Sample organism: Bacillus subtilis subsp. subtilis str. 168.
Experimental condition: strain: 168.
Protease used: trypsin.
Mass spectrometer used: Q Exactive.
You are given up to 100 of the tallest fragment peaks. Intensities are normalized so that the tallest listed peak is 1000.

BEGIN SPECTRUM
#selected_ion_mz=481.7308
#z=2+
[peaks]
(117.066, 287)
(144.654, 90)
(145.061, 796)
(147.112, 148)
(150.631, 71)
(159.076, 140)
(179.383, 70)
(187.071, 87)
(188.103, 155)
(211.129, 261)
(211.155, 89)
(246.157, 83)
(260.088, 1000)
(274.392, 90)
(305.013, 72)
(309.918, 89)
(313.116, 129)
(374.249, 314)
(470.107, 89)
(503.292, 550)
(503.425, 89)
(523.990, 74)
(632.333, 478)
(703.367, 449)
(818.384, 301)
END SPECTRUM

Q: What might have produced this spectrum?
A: SGDAEEARK (high, 99%)

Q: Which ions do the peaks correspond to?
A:
mz,ion
117.066,a2
145.061,b2
147.112,y1
159.076,internal-DA-CO
187.071,internal-DA
260.088,b3
313.116,b4-H2O
374.249,y3
503.292,y4
632.333,y5
703.367,y6
818.384,y7

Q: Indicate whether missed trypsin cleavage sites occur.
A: Cleavage was missed after R8, for a total of 1.

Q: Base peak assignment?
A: The ion observed at m/z 260.088 is b3. It represents the first 3 residues (SGD), charge 1+.

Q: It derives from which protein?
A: Lichenan-specific phosphotransferase enzyme IIA component (licA, P46319), residues 32 to 40.